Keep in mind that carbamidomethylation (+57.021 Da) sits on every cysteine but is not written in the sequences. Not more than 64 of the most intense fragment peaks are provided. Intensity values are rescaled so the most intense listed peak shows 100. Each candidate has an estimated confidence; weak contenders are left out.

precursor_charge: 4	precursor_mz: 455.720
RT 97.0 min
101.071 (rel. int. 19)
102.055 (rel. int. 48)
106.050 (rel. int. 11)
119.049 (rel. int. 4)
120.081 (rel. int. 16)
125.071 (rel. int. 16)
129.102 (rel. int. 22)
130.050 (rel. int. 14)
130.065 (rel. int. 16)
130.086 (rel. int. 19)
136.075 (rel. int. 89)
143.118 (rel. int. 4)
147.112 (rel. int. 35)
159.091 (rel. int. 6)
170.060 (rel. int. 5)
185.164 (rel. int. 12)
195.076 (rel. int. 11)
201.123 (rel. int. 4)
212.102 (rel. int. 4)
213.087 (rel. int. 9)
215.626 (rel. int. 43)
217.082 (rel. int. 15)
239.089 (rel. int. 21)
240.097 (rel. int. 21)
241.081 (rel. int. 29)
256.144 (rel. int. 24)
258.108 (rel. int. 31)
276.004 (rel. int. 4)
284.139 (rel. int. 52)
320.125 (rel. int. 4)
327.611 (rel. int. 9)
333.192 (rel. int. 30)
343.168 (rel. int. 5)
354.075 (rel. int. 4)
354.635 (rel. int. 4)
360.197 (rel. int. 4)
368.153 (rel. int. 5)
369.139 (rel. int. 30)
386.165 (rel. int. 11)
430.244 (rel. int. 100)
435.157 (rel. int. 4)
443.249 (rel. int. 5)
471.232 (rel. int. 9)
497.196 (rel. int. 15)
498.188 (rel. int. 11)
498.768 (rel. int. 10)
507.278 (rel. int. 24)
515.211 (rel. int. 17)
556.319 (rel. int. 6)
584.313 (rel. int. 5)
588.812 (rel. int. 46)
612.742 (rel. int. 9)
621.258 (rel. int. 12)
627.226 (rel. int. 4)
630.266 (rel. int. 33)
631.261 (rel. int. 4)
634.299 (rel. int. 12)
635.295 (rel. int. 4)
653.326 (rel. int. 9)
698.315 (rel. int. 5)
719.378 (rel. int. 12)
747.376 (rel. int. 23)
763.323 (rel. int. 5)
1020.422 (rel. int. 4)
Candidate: QEQEEYQREGIPWK 99%
Intensity explained: 72%
Bond coverage: 9 of 13
Organism: Homo sapiens
Observed mass: 1818.851 Da
Stretches of unproven order: Q1-E2, R8-I11
Annotation: 430.244: y3, 136.075: imm. Y, 284.139: int. PW, 102.055: imm. E, 588.812: y9++, 215.626: y3++, 147.112: y1, 630.266: b10-H2O++, 258.108: b2, 369.139: b3-NH3, 333.192: y2, 241.081: b2-NH3, 507.278: y8++, 256.144: int. PW-CO, 129.102: y1-H2O, 240.097: b2-H2O, 130.086: y1-NH3, 101.071: a1, 515.211: b4, 497.196: b4-H2O, 386.165: b3, 498.768: y8-NH3++, 471.232: int. QREG, 653.326: y10++, 159.091: imm. W, 443.249: y7++, 368.153: b3-H2O, 627.226: b5-NH3

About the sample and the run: The material is from Homo sapiens. Conditions of this sample: material: colorectal tissue, microdissected cells (FFPE); clinical group: normal mucosa. Enzyme: trypsin. Fragmentation mode: HCD.